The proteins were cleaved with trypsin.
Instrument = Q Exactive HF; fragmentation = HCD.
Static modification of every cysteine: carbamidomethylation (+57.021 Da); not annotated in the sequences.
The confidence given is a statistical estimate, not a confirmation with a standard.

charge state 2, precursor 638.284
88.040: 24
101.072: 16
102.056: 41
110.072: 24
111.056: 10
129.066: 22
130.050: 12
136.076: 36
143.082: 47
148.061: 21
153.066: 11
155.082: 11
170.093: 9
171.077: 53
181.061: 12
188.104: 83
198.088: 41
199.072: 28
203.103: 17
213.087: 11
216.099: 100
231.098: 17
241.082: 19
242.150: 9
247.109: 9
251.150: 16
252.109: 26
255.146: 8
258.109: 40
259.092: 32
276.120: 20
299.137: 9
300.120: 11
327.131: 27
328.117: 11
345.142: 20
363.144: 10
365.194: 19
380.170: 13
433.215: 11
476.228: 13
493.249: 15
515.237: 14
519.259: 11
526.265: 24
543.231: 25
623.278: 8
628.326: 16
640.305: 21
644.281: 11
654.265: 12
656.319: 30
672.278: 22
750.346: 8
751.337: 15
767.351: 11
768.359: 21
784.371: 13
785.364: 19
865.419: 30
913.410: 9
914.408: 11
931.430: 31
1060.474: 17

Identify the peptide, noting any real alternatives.
1. NTEYQNHIQE	99%

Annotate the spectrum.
{"101.072": "immonium Q", "102.056": "immonium E", "110.072": "immonium H", "130.050": "y1-H2O+", "136.076": "immonium Y", "148.061": "y1+", "188.104": "a2+", "198.088": "b2-H2O+", "199.072": "b2-NH3+", "203.103": "internal-TE-CO", "213.087": "internal-TE-H2O", "216.099": "b2+", "231.098": "internal-TE", "242.150": "internal-IQ", "251.150": "internal-HI", "252.109": "internal-NH", "258.109": "y2-H2O+", "259.092": "y2-NH3+", "276.120": "y2+", "327.131": "b3-H2O+", "328.117": "b3-NH3+", "345.142": "b3+", "365.194": "internal-NHI", "380.170": "internal-QNH", "526.265": "y4+", "543.231": "internal-YQNH", "623.278": "y5-NH3+", "640.305": "y5+", "751.337": "y6-NH3+", "768.359": "y6+", "914.408": "y7-NH3+", "931.430": "y7+", "1060.474": "y8+"}

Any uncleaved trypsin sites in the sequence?
None present.

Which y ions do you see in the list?
y1, y2, y4, y5, y6, y7 and y8.